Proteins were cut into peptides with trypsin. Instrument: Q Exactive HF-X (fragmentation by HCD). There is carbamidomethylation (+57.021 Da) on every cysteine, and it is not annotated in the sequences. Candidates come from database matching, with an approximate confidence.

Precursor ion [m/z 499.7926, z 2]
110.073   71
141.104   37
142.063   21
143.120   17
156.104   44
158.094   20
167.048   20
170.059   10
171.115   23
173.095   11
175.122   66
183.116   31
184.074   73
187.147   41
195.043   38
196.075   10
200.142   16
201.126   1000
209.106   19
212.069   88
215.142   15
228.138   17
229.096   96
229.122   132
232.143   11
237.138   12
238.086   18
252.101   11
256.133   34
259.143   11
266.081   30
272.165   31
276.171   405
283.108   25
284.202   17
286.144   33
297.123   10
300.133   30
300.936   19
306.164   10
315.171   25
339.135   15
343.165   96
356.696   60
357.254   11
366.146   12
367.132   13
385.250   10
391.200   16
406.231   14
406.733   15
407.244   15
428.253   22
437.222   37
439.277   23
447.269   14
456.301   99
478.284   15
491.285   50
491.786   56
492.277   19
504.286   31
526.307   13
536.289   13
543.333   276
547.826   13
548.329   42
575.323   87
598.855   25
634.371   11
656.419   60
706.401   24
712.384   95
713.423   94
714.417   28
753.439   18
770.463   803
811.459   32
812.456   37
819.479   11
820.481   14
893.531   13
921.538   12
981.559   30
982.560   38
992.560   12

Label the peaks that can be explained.
175.122,y1 +R
456.301,y4 +PLA
543.333,y5 +S
656.419,y6 +I
770.463,y8 +GG
229.122,b2 +DI
286.144,b3 +G
343.165,b4 +G
158.094,y1-NH3
439.277,y4-NH3
526.307,y5-NH3
753.439,y8-NH3
201.126,a2
315.171,a4
143.120,internal IG-CO
171.115,internal IG
228.138,internal IGG

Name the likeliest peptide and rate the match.
DIGGISPLAR
Est. probability: 0.99
Alternative assignments: none
Probable co-eluting peptide: NNATLGLVHAIDTR (3+, m/z 498.95): b2 229.096, y2 276.171, b3 300.133, y3 391.200, y4 504.286, y5 575.323, y6 712.384, y7 811.459, y9 981.559